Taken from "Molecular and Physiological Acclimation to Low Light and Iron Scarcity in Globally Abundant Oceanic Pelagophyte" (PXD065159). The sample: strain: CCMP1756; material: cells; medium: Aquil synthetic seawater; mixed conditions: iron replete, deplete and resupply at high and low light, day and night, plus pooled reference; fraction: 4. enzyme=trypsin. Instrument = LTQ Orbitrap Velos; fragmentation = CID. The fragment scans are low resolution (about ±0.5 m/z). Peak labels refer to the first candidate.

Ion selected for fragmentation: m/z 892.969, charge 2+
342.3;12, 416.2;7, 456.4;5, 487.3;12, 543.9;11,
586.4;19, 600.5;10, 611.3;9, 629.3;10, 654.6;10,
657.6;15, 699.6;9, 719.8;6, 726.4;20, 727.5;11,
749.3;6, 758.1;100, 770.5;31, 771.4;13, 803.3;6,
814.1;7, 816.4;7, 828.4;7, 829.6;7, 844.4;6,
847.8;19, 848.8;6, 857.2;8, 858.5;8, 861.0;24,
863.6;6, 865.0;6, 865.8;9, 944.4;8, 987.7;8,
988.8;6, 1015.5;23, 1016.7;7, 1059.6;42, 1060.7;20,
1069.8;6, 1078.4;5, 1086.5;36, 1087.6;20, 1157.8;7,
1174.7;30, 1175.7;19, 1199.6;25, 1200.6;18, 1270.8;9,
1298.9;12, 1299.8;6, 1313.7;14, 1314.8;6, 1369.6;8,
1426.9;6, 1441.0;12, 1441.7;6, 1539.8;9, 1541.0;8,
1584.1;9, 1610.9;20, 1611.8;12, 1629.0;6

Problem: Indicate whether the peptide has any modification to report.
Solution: Yes. Mods: acetylation on the N-terminus and carbamidomethylation on C7.

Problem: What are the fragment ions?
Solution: 416.2 y(4); 487.3 y(5); 586.4 y(6); 699.6 y(7); 770.5 y(8); 1059.6 y(10); 1174.7 y(11); 758.1 y(14)++; 342.3 b(3); 611.3 b(5); 726.4 b(6); 1015.5 b(8); 1086.5 b(9); 543.9 b(9)++; 1199.6 b(10); 600.5 b(10)++; 1298.9 b(11); 1369.6 b(12); 1539.8 b(14); 1610.9 b(15); 1157.8 y(11)-NH3; 1313.7 y(12)-NH3; 1426.9 y(13)-NH3; 858.5 a(7); 727.5 b(6) iso1; 771.4 y(8) iso1; 1016.7 b(8) iso1; 1060.7 y(10) iso1; 1087.6 b(9) iso1; 1175.7 y(11) iso1; 1200.6 b(10) iso1; 1299.8 b(11) iso1; 1314.8 y(12)-NH3 iso1; 1541.0 b(14) iso1; 1611.8 b(15) iso1

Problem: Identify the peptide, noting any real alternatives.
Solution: {"(+42.01)-VEAIRDC(+57.02)EALVAAVAR": "firm"}

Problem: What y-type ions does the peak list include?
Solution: y4, y5, y6, y7, y8, y10, y11 and y14.

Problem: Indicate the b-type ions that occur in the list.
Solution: b3, b5, b6, b8, b9, b10, b11, b12, b14 and b15.

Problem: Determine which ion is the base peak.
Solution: The peak at m/z 758.1 belongs to y(14)++, i.e. the last 14 residues (AIRDCEALVAAVAR), charge 2+.

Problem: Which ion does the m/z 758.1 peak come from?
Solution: The ion y(14)++ accounts for m/z 758.1: the last 14 residues (AIRDCEALVAAVAR), charge 2+.